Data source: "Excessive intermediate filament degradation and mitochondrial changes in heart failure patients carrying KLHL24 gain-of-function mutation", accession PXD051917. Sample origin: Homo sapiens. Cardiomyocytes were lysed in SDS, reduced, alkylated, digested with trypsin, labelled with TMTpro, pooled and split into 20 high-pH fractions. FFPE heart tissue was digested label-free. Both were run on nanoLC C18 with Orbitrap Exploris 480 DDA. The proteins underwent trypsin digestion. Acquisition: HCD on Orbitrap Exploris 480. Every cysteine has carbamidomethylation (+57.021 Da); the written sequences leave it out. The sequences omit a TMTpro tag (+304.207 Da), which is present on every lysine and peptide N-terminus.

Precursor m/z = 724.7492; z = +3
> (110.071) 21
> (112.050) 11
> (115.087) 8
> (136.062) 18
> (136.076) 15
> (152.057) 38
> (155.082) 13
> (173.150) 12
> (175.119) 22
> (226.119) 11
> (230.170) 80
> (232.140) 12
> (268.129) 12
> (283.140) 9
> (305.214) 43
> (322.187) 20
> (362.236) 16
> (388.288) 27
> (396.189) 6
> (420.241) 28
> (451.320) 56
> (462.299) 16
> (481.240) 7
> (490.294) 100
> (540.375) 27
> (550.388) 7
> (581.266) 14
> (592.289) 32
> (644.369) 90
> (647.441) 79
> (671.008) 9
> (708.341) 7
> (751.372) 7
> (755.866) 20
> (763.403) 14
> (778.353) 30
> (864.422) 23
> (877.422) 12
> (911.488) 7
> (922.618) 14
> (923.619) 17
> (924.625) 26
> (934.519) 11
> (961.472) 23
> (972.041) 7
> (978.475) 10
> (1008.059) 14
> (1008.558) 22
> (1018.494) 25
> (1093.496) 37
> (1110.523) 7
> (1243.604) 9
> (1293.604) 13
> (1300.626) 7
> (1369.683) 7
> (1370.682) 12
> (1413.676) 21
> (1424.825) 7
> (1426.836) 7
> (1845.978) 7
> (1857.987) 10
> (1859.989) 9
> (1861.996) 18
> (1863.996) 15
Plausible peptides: {"DGN(+0.98)GEVTDKPVK": "98%"}
Modifications: deamidation on N3; Molecular formula: C76[13C]21H161N17[15N]6O31; Explained intensity: 28%; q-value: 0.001; Protein match: Desmoglein-2 (DSG2, Q14126); Position in protein: 243-254; Organism: Homo sapiens; Precursor neutral mass: 2171.226 Da; Residues whose order the peaks leave open: G2-N3, G4-E5
Peaks accounted for:
305.214  cleaved tag
420.241  b1
451.320  y1
540.375  y4^2
550.388  y2
592.289  b3
647.441  y3
763.403  b9^2
778.353  b5
877.422  b6
978.475  b7
1093.496  b8